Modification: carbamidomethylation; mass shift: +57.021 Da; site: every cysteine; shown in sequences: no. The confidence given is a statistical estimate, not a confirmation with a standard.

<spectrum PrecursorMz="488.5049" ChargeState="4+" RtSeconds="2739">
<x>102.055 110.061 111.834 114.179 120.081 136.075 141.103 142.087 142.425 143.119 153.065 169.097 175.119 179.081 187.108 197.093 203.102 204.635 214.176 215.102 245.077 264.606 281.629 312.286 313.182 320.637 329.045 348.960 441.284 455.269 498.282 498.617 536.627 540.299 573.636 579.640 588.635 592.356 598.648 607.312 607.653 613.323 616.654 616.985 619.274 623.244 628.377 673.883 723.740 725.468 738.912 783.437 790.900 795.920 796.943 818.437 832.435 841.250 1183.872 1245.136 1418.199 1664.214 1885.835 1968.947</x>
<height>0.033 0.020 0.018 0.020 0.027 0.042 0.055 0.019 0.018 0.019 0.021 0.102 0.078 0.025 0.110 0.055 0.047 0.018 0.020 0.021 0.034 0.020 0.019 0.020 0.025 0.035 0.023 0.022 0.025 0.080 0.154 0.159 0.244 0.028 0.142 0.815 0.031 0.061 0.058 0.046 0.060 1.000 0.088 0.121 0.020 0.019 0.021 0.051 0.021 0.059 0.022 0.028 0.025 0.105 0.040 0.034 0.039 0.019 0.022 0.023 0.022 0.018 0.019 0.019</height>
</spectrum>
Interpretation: [+42.0106]-ATEDEYYRRPLQVLR (confidence 0.98)
Chemical formula: C86H135N25O27; Intensity explained: 66%; Source protein: Cystatin-S (CST4, P01036); Protein's organism: Homo sapiens; Neutral mass: 1949.990 Da; Order taken from the database: Y6-R8, P10-L14
Ion assignments: 102.055 is immonium E; 136.075 is immonium Y; 175.119 is y1+; 187.108 is a2+; 197.093 is b2-H2O+; 215.102 is b2+; 245.077 is internal-ED; 441.284 is y7++; 455.269 is y10+++; 498.282 is y11+++; 498.617 is y11+++ 13C; 536.627 is y12+++; 579.640 is y13+++; 592.356 is y9-NH3++; 613.323 is y14+++; 673.883 is y10-NH3++; 725.468 is y6+; 795.920 is y12-NH3++

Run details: Organism(s): Homo sapiens. Digestion of the proteins employed trypsin. Spectra were acquired by HCD fragmentation.